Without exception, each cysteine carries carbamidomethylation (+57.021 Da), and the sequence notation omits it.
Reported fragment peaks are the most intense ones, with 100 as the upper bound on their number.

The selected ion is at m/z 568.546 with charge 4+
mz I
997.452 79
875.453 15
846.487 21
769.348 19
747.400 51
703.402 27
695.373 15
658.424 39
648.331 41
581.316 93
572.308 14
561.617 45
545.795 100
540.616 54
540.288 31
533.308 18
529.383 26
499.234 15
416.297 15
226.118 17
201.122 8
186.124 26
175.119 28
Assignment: TSVDHGTALDLAGTGKVDTGSLR
Posterior probability: 90%
Molecular formula: C94H159N29O36; Monoisotopic mass: 2270.1503 Da; Bond coverage: 9 of 22; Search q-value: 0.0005; Protein's organism: Pseudomonas putida; Residues the ladder does not order: T1-A8, G13-K16, T19-L22
Peak labels: 175.119 is y1 | 186.124 is int. GK | 201.122 is int. SL | 499.234 is b10(2+) | 533.308 is y5 | 545.795 is y11(2+) | 572.308 is y12-H2O(2+) | 581.316 is y12(2+) | 648.331 is y6 | 695.373 is y14(2+) | 747.400 is y7 | 769.348 is b8 | 997.452 is b10

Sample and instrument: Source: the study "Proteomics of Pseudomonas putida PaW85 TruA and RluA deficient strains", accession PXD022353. The material is from Pseudomonas putida KT2440. Sample conditions: strain: PaW85 (KT2440 isogenic); material: whole cells; genotype: rluA deletion; medium: M9 glucose + casamino acids; time: mid-log phase. The peptides come from proteins digested with trypsin. MS instrument: LTQ Orbitrap XL.